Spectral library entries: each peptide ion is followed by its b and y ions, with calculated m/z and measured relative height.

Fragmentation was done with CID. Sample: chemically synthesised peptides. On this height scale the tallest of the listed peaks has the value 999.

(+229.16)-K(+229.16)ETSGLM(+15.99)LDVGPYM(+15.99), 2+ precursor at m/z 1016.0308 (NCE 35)
picco 329.117 int. 26 y2
picco 426.169 int. 210 y3
picco 483.191 int. 421 y4
picco 582.259 int. 210 y5
picco 587.428 int. 53 b1
picco 611.349 int. 53 b7(2+)
picco 667.891 int. 53 b8(2+)
picco 697.286 int. 53 y6
picco 716.471 int. 131 b2
picco 725.405 int. 999 b9(2+)
picco 774.939 int. 631 b10(2+)
picco 803.450 int. 421 b11(2+)
picco 810.370 int. 53 y7
picco 817.518 int. 53 b3
picco 851.976 int. 105 b12(2+)
picco 904.550 int. 79 b4
picco 933.508 int. 841 b13(2+)
picco 957.406 int. 26 y8
picco 961.572 int. 79 b5
picco 1074.656 int. 158 b6
picco 1221.691 int. 131 b7
picco 1334.775 int. 210 b8
picco 1449.802 int. 447 b9
picco 1548.871 int. 631 b10
picco 1605.892 int. 263 b11

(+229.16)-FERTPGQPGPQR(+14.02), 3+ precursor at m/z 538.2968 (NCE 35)
picco 189.135 int. 90 y1
picco 236.137 int. 40 y4(2+)
picco 284.664 int. 80 y5(2+)
picco 317.193 int. 40 y2
picco 331.695 int. 140 b3(2+)
picco 377.204 int. 30 y7(2+)
picco 377.239 int. 270 b1
picco 382.219 int. 50 b4(2+)
picco 414.246 int. 90 y3
picco 425.730 int. 50 y8(2+)
picco 430.745 int. 130 b5(2+)
picco 459.256 int. 50 b6(2+)
picco 471.267 int. 80 y4
picco 476.254 int. 80 y9(2+)
picco 506.281 int. 999 b2
picco 523.285 int. 999 b7(2+)
picco 568.320 int. 839 y5
picco 571.811 int. 140 b8(2+)
picco 600.322 int. 320 b9(2+)
picco 618.826 int. 370 y11(2+)
picco 648.849 int. 140 b10(2+)
picco 662.382 int. 80 b3
picco 696.379 int. 50 y6
picco 712.878 int. 909 b11(2+)
picco 753.400 int. 20 y7
picco 763.430 int. 30 b4
picco 850.453 int. 120 y8
picco 860.483 int. 30 b5
picco 917.504 int. 20 b6
picco 951.501 int. 30 y9
picco 1045.563 int. 50 b7

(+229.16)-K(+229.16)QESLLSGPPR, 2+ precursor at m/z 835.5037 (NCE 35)
picco 272.172 int. 16 y2
picco 369.224 int. 118 y3
picco 370.227 int. 38 y7(2+)
picco 426.246 int. 113 y4
picco 478.264 int. 11 y9(2+)
picco 513.278 int. 145 y5
picco 522.826 int. 129 b5(2+)
picco 579.368 int. 124 b6(2+)
picco 587.428 int. 467 b1
picco 622.884 int. 183 b7(2+)
picco 626.362 int. 124 y6
picco 651.395 int. 387 b8(2+)
picco 699.922 int. 150 b9(2+)
picco 715.487 int. 220 b2
picco 739.446 int. 97 y7
picco 748.448 int. 193 b10(2+)
picco 826.478 int. 999 y8
picco 844.529 int. 220 b3
picco 931.561 int. 140 b4
picco 955.521 int. 183 y9
picco 1044.645 int. 231 b5
picco 1083.579 int. 537 y10
picco 1157.729 int. 322 b6
picco 1244.761 int. 258 b7
picco 1301.783 int. 290 b8
picco 1398.836 int. 27 b9
picco 1495.888 int. 38 b10

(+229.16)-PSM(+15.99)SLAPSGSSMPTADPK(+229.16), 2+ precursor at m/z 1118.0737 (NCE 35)
picco 376.276 int. 47 y1
picco 473.328 int. 999 y2
picco 561.290 int. 16 b3
picco 588.355 int. 16 y3
picco 648.322 int. 31 b4
picco 761.406 int. 78 b5
picco 832.444 int. 234 b6
picco 857.493 int. 125 y6
picco 988.534 int. 16 y7
picco 1016.528 int. 16 b8
picco 1073.550 int. 31 b9
picco 1075.566 int. 31 y8
picco 1160.582 int. 16 b10
picco 1219.619 int. 31 y10
picco 1247.614 int. 31 b11
picco 1378.654 int. 109 b12
picco 1403.704 int. 203 y12
picco 1474.741 int. 47 y13
picco 1475.707 int. 31 b13
picco 1647.792 int. 31 b15
picco 1762.819 int. 671 b16

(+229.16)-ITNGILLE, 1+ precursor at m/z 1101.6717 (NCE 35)
picco 343.254 int. 30 b1
picco 444.302 int. 40 b2
picco 558.345 int. 90 b3
picco 615.366 int. 250 b4
picco 728.450 int. 639 b5
picco 759.425 int. 30 y7
picco 841.534 int. 899 b6
picco 954.619 int. 999 b7

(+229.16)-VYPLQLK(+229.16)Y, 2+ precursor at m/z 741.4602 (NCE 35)
picco 329.239 int. 40 b1
picco 492.302 int. 569 b2
picco 495.813 int. 20 y6(2+)
picco 539.339 int. 130 y2
picco 577.345 int. 20 y7(2+)
picco 589.355 int. 10 b3
picco 650.923 int. 529 b7(2+)
picco 652.423 int. 230 y3
picco 702.439 int. 40 b4
picco 780.482 int. 80 y4
picco 830.497 int. 70 b5
picco 893.566 int. 30 y5
picco 943.581 int. 60 b6
picco 990.619 int. 999 y6
picco 1153.682 int. 40 y7

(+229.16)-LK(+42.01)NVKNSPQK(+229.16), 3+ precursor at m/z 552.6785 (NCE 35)
picco 252.671 int. 10 y2(2+)
picco 301.197 int. 210 y3(2+)
picco 344.713 int. 80 y4(2+)
picco 376.276 int. 170 y1
picco 427.787 int. 270 b5(2+)
picco 484.808 int. 240 b6(2+)
picco 504.334 int. 70 y2
picco 513.360 int. 20 b2
picco 515.316 int. 40 y7(2+)
picco 528.324 int. 989 b7(2+)
picco 572.338 int. 40 y8(2+)
picco 576.851 int. 20 b8(2+)
picco 601.387 int. 999 y3
picco 640.880 int. 40 b9(2+)
picco 657.391 int. 10 y9(2+)
picco 688.419 int. 230 y4
picco 802.462 int. 110 y5
picco 854.566 int. 10 b5
picco 930.557 int. 10 y6
picco 968.609 int. 20 b6
picco 1055.641 int. 60 b7

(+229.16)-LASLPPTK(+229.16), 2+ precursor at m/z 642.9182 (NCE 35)
picco 336.218 int. 10 y4(2+)
picco 343.254 int. 80 b1
picco 376.276 int. 80 y1
picco 414.291 int. 90 b2
picco 471.795 int. 10 y7(2+)
picco 477.323 int. 30 y2
picco 501.323 int. 250 b3
picco 574.376 int. 90 y3
picco 614.407 int. 689 b4
picco 671.429 int. 999 y4
picco 711.460 int. 20 b5
picco 784.513 int. 70 y5
picco 871.545 int. 80 y6
picco 909.561 int. 20 b7
picco 942.582 int. 110 y7

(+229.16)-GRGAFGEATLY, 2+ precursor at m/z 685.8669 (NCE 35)
picco 295.165 int. 60 y2
picco 359.714 int. 20 b5(2+)
picco 388.224 int. 30 b6(2+)
picco 443.293 int. 30 b2
picco 452.746 int. 390 b7(2+)
picco 488.264 int. 140 b8(2+)
picco 500.314 int. 10 b3
picco 538.788 int. 999 b9(2+)
picco 571.351 int. 30 b4
picco 595.330 int. 969 b10(2+)
picco 653.314 int. 90 y6
picco 718.420 int. 30 b5
picco 775.441 int. 30 b6
picco 904.484 int. 100 b7
picco 975.521 int. 120 b8
picco 1076.569 int. 170 b9
picco 1189.653 int. 30 b10

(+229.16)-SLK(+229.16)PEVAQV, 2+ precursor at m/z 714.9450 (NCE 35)
picco 317.182 int. 60 y3
picco 416.250 int. 30 y4
picco 430.286 int. 40 b2
picco 442.802 int. 10 b4(2+)
picco 500.305 int. 490 y7(2+)
picco 507.323 int. 350 b5(2+)
picco 556.858 int. 290 b6(2+)
picco 592.376 int. 549 b7(2+)
picco 642.346 int. 240 y6
picco 656.405 int. 999 b8(2+)
picco 787.544 int. 200 b3
picco 999.604 int. 40 y7
picco 1013.640 int. 30 b5
picco 1112.708 int. 70 b6
picco 1183.745 int. 70 b7

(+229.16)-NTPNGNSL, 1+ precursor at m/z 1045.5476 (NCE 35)
picco 344.213 int. 280 b1
picco 390.198 int. 10 y4
picco 445.261 int. 689 b2
picco 504.241 int. 10 y5
picco 542.314 int. 20 b3
picco 601.294 int. 470 y6
picco 656.357 int. 320 b4
picco 702.342 int. 280 y7
picco 713.378 int. 180 b5
picco 827.421 int. 999 b6
picco 914.453 int. 779 b7